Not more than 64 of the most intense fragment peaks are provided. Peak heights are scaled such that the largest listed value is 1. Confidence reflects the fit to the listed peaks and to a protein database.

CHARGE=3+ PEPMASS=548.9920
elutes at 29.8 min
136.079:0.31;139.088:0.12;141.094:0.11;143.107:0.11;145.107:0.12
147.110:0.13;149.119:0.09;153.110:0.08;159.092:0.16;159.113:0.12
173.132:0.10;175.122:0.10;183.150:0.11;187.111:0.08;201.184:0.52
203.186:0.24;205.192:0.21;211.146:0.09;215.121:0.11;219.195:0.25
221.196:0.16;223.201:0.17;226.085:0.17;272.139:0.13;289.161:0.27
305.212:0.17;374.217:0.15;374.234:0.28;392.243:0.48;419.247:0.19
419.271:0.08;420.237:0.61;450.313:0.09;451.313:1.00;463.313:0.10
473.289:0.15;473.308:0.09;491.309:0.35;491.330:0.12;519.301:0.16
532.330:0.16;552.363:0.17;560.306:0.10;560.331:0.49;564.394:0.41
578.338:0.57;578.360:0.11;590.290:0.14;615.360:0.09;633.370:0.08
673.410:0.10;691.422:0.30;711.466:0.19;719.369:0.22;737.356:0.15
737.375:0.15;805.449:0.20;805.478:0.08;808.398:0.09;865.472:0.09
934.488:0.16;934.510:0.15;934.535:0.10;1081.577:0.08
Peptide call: [iTRAQ8plex]-SVSINEFLK[iTRAQ8plex] [90%]
Mods: an iTRAQ 8-plex tag on the N-terminus and an iTRAQ 8-plex tag on K9
Theoretical neutral mass: 1643.9708 Da
Error: -10.1 ppm
Explained intensity: 36%
Bond coverage: 8 of 8
Assignments: 451.313 = y1, 564.394 = y2, 711.466 = y3, 392.243 = b1, 491.309 = b2, 578.338 = b3, 691.422 = b4, 805.478 = b5, 934.510 = b6, 1081.577 = b7, 473.308 = b2-H2O, 560.331 = b3-H2O, 673.410 = b4-H2O, 463.313 = a2, 305.212 = intact tag

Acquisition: The origin of the sample is Arachis hypogaea. Sample conditions: run type: fraction series; material: shell; extract: high-pH reversed-phase peptide fraction; itraq channels: mixed treatment conditions. Digestion of the proteins employed trypsin. Which instrument? TripleTOF 5600.